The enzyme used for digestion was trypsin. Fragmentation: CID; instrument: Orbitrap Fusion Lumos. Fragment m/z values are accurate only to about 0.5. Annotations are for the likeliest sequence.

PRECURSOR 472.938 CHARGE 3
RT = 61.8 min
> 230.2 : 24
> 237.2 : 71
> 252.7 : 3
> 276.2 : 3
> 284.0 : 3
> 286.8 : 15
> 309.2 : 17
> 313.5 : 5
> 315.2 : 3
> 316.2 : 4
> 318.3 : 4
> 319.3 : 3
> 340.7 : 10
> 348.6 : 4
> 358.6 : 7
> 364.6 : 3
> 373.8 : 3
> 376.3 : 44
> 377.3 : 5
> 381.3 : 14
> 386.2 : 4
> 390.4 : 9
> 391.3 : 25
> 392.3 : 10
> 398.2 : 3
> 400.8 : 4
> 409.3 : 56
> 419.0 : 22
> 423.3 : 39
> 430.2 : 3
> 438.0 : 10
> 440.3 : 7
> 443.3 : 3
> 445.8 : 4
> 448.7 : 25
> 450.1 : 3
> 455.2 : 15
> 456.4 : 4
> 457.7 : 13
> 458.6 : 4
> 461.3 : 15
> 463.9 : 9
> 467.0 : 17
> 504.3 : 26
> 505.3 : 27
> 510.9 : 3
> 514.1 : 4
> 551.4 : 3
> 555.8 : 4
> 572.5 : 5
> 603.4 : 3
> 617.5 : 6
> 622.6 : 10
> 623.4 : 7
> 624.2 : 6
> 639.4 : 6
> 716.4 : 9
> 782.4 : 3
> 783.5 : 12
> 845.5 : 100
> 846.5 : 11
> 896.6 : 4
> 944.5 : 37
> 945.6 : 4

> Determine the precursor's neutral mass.
1415.792 Da, the result of (m/z minus 1.00728) times 3.

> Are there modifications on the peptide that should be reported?
Yes, as follows: a TMT 6/10/11-plex tag on the N-terminus and a TMT 6/10/11-plex tag on K8.

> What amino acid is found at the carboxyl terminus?
K (lysine).

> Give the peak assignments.
237.2 -> y2^2+ | 286.8 -> y3^2+ | 376.3 -> y1 | 377.3 -> y1 13C | 423.3 -> b5^2+ | 463.9 -> b6-H2O^2+ | 467.0 -> precursor-H2O^3+ | 572.5 -> y3 | 603.4 -> b3 | 716.4 -> b4 | 845.5 -> b5 | 846.5 -> b5 13C | 944.5 -> b6 | 945.6 -> b6 13C

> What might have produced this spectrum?
[TMT6plex]-EEDIEVPK[TMT6plex]
Conf.: 0.95

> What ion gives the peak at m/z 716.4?
Ion b4 is the peak at m/z 716.4: the first 4 residues (EEDI), charge 1+.

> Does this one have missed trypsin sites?
Zero missed sites.

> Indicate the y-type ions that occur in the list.
y1, y2 and y3.